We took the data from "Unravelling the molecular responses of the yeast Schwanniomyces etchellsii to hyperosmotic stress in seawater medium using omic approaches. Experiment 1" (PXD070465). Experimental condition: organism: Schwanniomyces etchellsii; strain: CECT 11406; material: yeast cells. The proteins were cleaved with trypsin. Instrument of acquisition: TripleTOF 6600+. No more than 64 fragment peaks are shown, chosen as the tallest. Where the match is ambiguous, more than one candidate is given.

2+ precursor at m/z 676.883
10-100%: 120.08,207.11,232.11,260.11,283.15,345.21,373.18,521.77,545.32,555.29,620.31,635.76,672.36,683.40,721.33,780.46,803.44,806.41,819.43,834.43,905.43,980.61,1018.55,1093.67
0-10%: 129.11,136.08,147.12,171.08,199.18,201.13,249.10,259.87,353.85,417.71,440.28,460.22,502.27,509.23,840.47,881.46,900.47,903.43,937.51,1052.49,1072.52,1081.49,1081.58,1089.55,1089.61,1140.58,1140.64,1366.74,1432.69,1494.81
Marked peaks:
345.21	y3
683.40	y7
780.46	y8
1093.67	y11
260.11	b2
373.18	b3
460.22	b4
937.51	b9
555.29	b5-H2O
232.11	a2
Possible sequences: {"C[+57.0215]VLSLPPAVAPTK": "99%"}
Matched intensity: 34% | Bonds covered: 7 of 12 | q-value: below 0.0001